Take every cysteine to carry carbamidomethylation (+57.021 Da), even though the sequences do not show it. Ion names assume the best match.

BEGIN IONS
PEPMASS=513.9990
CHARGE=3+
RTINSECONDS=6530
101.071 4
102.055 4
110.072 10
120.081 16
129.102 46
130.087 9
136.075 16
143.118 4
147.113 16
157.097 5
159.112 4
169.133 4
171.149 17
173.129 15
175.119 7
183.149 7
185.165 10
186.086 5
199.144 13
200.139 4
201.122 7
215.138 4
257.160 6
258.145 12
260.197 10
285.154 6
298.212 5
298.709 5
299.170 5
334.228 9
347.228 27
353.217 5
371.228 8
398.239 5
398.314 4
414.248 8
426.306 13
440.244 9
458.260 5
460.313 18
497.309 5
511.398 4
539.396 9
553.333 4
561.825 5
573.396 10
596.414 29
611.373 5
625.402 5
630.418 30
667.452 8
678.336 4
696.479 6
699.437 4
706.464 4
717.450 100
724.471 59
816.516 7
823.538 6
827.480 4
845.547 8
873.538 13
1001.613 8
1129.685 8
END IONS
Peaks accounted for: 147.113 is y1+ | 260.197 is y2+ | 347.228 is y3+ | 460.313 is y4+ | 573.396 is y5+ | 630.418 is y6+ | 717.450 is y7+ | 816.516 is y8+ | 873.538 is y9+ | 426.306 is b4+ | 539.396 is b5+ | 596.414 is b6+ | 298.709 is b6++ | 667.452 is b7+ | 334.228 is b7++ | 724.471 is b8+ | 823.538 is b9+ | 129.102 is y1-H2O+ | 130.087 is y1-NH3+ | 699.437 is y7-H2O+ | 706.464 is b8-H2O+ | 398.314 is a4+ | 511.398 is a5+ | 696.479 is a8+ | 157.097 is int(GV) | 171.149 is int(VV-CO) | 173.129 is int(IS-CO) | 186.086 is int(GAG) | 199.144 is int(VV) | 201.122 is int(IS) | 258.145 is int(SGL) | 285.154 is int(GAGV) | 298.212 is int(VVV) | 299.170 is int(IGAG) | 371.228 is int(SGLI)
Best match: KVVVIGAGVSGLISLK - 0.99
Mods: none | Elemental formula: C71H130N18O19 | Calculated mass: 1538.9760 Da | Mass error: -0.5 ppm | Explained intensity: 74% | Bond coverage: 12 of 15 | Protein: Dimethylaniline monooxygenase [N-oxide-forming] 2 (Fmo2, Q8K2I3) | Location: 4-19 | Taxon: Mus musculus | Stretches of unproven order: K1-V4

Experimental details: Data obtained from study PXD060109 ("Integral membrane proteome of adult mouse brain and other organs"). The sample derives from Mus musculus. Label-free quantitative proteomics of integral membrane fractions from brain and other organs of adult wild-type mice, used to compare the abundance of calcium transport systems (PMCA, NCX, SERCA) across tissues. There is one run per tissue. Experimental condition: genotype: wild type; material: lung; extract: integral membrane fraction (carbonate-extracted); time: adult. The enzyme used for digestion was trypsin.